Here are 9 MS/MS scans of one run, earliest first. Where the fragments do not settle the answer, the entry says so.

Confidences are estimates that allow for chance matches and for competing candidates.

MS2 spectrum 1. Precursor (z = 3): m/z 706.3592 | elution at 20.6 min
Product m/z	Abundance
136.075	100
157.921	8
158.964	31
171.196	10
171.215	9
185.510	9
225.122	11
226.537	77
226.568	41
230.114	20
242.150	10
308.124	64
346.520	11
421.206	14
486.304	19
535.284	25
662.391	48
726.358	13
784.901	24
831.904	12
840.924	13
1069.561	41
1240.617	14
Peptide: SGYLQTQVGNPDGADKPNKK
Conf.: strong, 90%
Alternative assignments: none found
Monoisotopic mass: 2116.0549 Da | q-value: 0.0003 | Protein: Fructose-bisphosphate aldolase (FOMPIDRAFT_1050906, S8FLI7) | Protein positions: 305-324 | Precursor neutral mass: 2116.056 Da
Interpreted peaks: 486.304: y4 | 1069.561: y10 | 535.284: y10²⁺ | 1240.617: y12 | 784.901: y15²⁺ | 308.124: b3 | 421.206: b4 | 230.114: int(QT) | 242.150: int(LQ) | 136.075: imm. Y

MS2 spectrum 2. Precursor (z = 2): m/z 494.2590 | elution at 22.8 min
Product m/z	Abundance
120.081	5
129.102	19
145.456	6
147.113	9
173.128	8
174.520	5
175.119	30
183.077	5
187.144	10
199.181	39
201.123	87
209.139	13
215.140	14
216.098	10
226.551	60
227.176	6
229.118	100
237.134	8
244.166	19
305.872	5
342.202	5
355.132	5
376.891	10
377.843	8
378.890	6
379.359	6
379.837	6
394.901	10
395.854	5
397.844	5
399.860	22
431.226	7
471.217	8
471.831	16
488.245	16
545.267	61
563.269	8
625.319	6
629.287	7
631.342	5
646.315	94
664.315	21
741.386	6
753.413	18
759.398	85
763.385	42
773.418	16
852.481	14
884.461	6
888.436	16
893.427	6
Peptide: VEITGPTDR
Conf.: very strong, 99%
Alternative assignments: none found
Monoisotopic mass: 986.5033 Da | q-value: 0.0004 | Precursor neutral mass: 986.503 Da
Interpreted peaks: 175.119: y1 | 488.245: y4 | 545.267: y5 | 646.315: y6 | 759.398: y7 | 888.436: y8 | 229.118: b2 | 342.202: b3 | 471.217: y4-NH3 | 629.287: y6-NH3 | 741.386: y7-H2O | 201.123: a2 | 187.144: int(IT-CO) | 215.140: int(IT)

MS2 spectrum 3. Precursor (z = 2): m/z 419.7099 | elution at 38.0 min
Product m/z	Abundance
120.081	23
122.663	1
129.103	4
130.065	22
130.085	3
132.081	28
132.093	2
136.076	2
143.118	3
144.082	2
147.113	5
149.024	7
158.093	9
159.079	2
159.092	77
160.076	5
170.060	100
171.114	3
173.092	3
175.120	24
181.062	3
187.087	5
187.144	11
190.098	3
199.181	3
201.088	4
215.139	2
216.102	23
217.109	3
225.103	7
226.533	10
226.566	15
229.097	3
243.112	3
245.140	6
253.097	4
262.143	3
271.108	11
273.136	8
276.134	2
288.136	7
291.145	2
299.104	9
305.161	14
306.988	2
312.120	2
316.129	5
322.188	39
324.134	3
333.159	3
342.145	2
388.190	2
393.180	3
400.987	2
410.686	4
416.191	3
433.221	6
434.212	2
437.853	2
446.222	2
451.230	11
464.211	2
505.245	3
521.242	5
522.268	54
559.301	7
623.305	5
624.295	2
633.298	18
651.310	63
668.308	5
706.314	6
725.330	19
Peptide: IGFGAMDK
Conf.: strong, 90%
Alternative assignments: none found
Monoisotopic mass: 837.4055 Da | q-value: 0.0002 | Precursor neutral mass: 837.405 Da
Interpreted peaks: 147.113: y1 | 262.143: y2 | 393.180: y3 | 464.211: y4 | 521.242: y5 | 668.308: y6 | 725.330: y7 | 171.114: b2 | 129.103: y1-H2O | 130.085: y1-NH3 | 143.118: a2 | 120.081: imm. F

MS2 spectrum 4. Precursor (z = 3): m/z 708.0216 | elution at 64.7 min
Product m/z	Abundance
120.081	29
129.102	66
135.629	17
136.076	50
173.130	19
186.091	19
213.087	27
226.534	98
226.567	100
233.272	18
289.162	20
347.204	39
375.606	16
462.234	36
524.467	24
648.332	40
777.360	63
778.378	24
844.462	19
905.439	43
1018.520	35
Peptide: YKPDVQIMELQESVDATR
Conf.: strong, 90%
Alternative assignments: none found
Monoisotopic mass: 2121.0412 Da | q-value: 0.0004 | Protein: SAC domain-containing protein (FOMPIDRAFT_1164295, S8E1N2) | Protein positions: 284-301 | Precursor neutral mass: 2121.043 Da
Interpreted peaks: 347.204: y3 | 462.234: y4 | 648.332: y6 | 777.360: y7 | 905.439: y8 | 1018.520: y9 | 844.462: b7 | 213.087: int(PD) | 136.076: imm. Y

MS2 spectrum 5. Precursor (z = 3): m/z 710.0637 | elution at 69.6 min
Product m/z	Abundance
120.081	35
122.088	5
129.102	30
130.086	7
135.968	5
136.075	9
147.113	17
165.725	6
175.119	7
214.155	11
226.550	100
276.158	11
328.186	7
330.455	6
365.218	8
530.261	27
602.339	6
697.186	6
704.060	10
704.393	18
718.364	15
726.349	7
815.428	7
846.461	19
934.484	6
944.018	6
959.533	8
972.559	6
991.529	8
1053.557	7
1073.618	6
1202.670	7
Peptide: QLDKLTEVEIIKAELEEK
Conf.: strong, 90%
Alternative assignments: none found
Monoisotopic mass: 2127.1675 Da | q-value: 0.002 | Precursor neutral mass: 2127.169 Da
Interpreted peaks: 147.113: y1 | 276.158: y2 | 718.364: y6 | 846.461: y7 | 959.533: y8 | 944.018: y16²⁺ | 991.529: b17²⁺ | 129.102: y1-H2O | 130.086: y1-NH3 | 214.155: a2 | 704.060: prec-H2O³⁺ | 704.393: prec-NH3³⁺

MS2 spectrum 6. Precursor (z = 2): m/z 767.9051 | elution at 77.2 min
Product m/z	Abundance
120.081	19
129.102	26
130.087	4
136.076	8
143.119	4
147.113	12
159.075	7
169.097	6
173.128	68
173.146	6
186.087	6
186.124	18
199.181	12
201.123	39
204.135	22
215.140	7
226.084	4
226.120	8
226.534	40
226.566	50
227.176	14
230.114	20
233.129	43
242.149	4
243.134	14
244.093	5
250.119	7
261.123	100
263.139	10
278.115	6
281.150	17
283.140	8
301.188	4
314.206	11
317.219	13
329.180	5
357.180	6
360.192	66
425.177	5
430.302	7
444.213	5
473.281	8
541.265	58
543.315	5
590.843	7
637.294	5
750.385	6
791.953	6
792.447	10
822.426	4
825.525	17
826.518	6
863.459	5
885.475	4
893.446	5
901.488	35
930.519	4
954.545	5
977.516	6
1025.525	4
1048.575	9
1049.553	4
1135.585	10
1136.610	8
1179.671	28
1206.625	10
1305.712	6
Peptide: TGAVASFPNFPALSR
Conf.: strong, 90%
Alternative assignments: none found
Monoisotopic mass: 1533.7940 Da | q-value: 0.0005 | Protein: Uncharacterized protein (FOMPIDRAFT_97285, S8ECV4) | Protein positions: 1157-1171 | Precursor neutral mass: 1533.796 Da
Interpreted peaks: 543.315: y5 | 901.488: y8 | 1048.575: y9 | 1135.585: y10 | 1206.625: y11 | 1305.712: y12 | 159.075: b2 | 230.114: b3 | 329.180: b4 | 301.188: a4 | 120.081: imm. F

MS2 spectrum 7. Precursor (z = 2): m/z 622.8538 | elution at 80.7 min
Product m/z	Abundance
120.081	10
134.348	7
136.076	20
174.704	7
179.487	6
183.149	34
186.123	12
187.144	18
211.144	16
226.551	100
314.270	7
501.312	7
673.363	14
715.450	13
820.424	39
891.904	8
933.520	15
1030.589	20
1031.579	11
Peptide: TLPLFGDINVR
Conf.: strong, 90%
Alternative assignments: none found
Monoisotopic mass: 1243.6925 Da | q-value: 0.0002 | Precursor neutral mass: 1243.693 Da
Interpreted peaks: 501.312: y4 | 673.363: y6 | 820.424: y7 | 933.520: y8 | 187.144: a2 | 120.081: imm. F

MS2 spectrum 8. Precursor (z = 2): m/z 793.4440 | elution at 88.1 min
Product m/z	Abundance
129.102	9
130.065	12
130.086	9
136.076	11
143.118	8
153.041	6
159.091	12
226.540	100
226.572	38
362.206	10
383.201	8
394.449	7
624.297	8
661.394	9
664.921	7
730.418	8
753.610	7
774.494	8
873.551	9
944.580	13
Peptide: EEGLNVAVLSLVTNK
Conf.: strong, 90%
Alternative assignments: none found
Monoisotopic mass: 1584.8723 Da | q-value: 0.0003 | Protein: Purine nucleoside phosphorylase (FOMPIDRAFT_1022542, S8EE29) | Protein positions: 243-257 | Precursor neutral mass: 1584.873 Da
Interpreted peaks: 362.206: y3 | 661.394: y6 | 873.551: y8 | 944.580: y9 | 129.102: y1-H2O | 130.086: y1-NH3 | 624.297: b6-H2O

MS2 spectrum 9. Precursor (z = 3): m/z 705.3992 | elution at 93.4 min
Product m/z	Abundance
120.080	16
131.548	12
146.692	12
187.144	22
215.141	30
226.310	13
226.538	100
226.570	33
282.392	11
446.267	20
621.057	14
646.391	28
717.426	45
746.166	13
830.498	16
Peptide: TLAPGGSGVSSGVITIASLASLR
Conf.: weak, 60%
Alternative assignments: something unlisted, weak, 40%
Precursor neutral mass: 2113.176 Da
Interpreted peaks: 446.267: y4 | 646.391: y6 | 717.426: y7 | 830.498: y8 | 215.141: b2 | 187.144: a2

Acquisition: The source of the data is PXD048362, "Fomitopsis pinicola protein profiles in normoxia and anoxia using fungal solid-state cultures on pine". The sample was sourced from Fomitopsis pinicola. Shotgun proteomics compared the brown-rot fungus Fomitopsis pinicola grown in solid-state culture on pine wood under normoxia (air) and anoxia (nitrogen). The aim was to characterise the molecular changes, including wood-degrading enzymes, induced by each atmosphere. Digestion was done with trypsin. Run on Orbitrap Exploris 480.